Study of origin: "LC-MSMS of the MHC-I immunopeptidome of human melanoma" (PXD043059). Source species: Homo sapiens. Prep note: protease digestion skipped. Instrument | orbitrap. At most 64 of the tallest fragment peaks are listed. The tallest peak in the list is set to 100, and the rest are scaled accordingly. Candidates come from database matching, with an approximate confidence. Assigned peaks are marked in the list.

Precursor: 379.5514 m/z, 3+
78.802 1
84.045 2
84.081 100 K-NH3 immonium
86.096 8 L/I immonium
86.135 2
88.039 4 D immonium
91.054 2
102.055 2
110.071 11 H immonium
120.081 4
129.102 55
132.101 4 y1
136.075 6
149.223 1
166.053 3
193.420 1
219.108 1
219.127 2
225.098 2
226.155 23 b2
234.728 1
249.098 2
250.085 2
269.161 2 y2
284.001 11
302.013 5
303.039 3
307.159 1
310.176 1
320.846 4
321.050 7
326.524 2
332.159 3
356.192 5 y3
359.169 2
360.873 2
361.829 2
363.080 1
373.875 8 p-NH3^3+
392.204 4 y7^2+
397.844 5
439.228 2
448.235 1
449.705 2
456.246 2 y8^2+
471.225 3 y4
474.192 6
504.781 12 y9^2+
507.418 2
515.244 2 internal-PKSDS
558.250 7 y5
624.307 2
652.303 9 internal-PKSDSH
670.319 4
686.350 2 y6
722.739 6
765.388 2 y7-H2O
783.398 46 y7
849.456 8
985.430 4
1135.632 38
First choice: KPKPKSDSHL
Conf.: secure, 99%
Alternatives: -
Modifications: none
Monoisotopic mass: 1135.6350 Da
Error: -2.3 ppm
Matched intensity: 54%
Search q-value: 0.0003
Order taken from the database: none